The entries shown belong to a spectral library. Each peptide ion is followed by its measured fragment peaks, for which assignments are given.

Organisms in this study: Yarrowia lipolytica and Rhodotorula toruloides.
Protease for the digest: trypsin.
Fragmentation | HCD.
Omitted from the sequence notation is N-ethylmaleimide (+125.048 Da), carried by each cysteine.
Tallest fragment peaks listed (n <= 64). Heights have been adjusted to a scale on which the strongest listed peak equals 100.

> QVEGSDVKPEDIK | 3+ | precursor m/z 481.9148
120.080 16
129.101 100 y1-H2O+
130.085 31 y1-NH3+
147.112 71 y1+
178.308 13
178.328 21
182.128 11
183.112 97
200.139 23 a2+
210.123 11 b2-H2O+
211.107 21 b2-NH3+
221.896 18
244.093 8
258.142 10
260.196 99 y2+
270.145 8
276.155 11
281.899 18
303.178 12
342.129 33 int(PED)
365.214 11 y6++
371.118 9
389.128 9 int(EGSD)
414.745 25 y7++
416.260 9
423.743 9
424.246 40
442.191 13
464.223 9
470.230 13
472.255 15 y8++
472.745 10
473.240 10
475.912 85 parent-H2O+++
515.330 9
515.774 9 y9++
526.261 8 b10-H2O++
539.294 12
540.296 14
544.285 69 y10++
569.295 11
583.301 8 y5-H2O+
583.770 36 b11-H2O++
598.248 56 b6-H2O+
599.802 54 y11-H2O++
601.320 87 y5+
608.807 79 y11++
616.820 29
655.394 10
658.353 9 y12++
659.373 12
686.365 24
687.364 36
693.342 8
697.315 21 b7-H2O+
719.385 26
729.422 15 y6+
788.411 13
815.409 16
816.412 43
825.412 16 b8-H2O+
828.366 15
939.413 12
957.420 16
P(correct): 99%

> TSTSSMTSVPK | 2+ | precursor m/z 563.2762
116.070 11
129.101 7 y1-H2O+
143.080 24
145.060 3
147.112 10 y1+
161.091 65 a2+
171.075 22 b2-H2O+
178.323 3
189.086 61 b2+
226.154 11 y2-H2O+
240.096 4
244.164 100 y2+
254.112 4
258.108 6
272.123 18 b3-H2O+
341.144 6
343.233 6 y3+
359.154 8 b4-H2O+
366.190 8 y7-H2O++
389.148 4
400.703 5
428.175 3
429.705 9
430.265 11 y4+
438.216 6
451.225 62
456.250 10
460.230 24 y9-H2O++
469.237 6 y9++
476.180 4
488.215 5
494.741 27
514.743 4
523.255 4
531.312 20 y5+
532.258 9
532.768 17
541.205 5
541.774 39
545.265 19
557.238 6
559.218 7
575.250 8
577.226 5 b6-H2O+
640.274 4
658.285 8
662.353 26 y6+
676.296 9
694.309 4
731.340 6
745.323 3
749.385 60 y7+
818.404 6 y8-H2O+
828.357 3
836.417 83 y8+
846.368 6
858.397 4
901.446 5
919.452 4 y9-H2O+
937.464 100 y9+
947.453 4
988.471 4
1006.481 3 y10-H2O+
1024.495 16 y10+
P(correct): 99%